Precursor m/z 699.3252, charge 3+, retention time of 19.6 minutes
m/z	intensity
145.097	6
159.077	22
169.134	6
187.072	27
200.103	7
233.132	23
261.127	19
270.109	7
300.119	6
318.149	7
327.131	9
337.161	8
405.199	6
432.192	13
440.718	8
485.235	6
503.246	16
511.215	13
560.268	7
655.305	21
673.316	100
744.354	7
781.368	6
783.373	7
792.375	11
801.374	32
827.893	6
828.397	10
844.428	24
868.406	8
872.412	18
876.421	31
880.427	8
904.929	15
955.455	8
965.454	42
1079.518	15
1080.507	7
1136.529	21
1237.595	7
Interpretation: no reliable match
Measured neutral mass: 2094.954 Da

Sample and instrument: The sample under study is from Sparus aurata. The sample: material: liver; trial: overcrowding; time: 54 days. The proteins were cleaved with trypsin. Acquisition was done on Q Exactive.